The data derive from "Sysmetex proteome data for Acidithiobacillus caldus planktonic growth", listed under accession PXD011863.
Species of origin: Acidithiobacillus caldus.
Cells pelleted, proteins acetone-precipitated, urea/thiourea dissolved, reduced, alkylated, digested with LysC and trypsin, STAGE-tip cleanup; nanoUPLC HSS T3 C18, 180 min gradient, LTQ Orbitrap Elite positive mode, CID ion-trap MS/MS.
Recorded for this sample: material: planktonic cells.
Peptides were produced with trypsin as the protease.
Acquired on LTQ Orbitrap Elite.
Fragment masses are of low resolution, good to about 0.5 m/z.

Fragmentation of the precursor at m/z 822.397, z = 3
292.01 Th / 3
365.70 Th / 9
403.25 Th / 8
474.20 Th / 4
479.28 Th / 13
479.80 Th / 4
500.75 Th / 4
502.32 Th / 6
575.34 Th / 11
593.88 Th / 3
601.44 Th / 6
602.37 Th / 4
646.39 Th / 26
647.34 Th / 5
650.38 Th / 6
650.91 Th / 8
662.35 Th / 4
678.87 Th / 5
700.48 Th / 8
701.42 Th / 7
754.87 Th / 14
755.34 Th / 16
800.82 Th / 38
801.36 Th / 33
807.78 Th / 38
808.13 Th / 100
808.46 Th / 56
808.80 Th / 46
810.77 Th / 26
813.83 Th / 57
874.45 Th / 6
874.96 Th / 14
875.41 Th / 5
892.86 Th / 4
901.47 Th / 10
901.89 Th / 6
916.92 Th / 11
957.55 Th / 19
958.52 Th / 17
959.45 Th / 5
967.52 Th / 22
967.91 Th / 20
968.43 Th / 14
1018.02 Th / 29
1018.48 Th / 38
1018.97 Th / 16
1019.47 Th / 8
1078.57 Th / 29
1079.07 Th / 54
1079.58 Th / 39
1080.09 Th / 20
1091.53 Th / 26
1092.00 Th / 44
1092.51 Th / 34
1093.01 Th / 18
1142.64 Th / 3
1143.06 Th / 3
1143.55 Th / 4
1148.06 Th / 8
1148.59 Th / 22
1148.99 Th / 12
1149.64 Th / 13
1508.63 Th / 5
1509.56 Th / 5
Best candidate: VALFTTC[Carbamidomethyl]YGEHNDPTIATDLAR (0.99)
PTMs: carbamidomethylation on C7
Monoisotopic mass: 2464.1693 Da
Intensity explained: 18%
Bond coverage: 12 of 21
Source protein: Fe-S oxidoreductase (BAE27_10420, A0A1E7YLF9)
Position in protein: 215-236
Peak annotations: 403.25 = a4, 474.20 = y4, 575.34 = y5, 593.88 = y11++, 646.39 = y6, 647.34 = y6 13C, 662.35 = y12++, 754.87 = b13++, 901.47 = b16-H2O++, 916.92 = y16++, 957.55 = y9, 967.52 = y17++, 1018.02 = y18++, 1091.53 = y19++, 1142.64 = b10, 1148.06 = y20++, 1508.63 = b13, 1509.56 = y14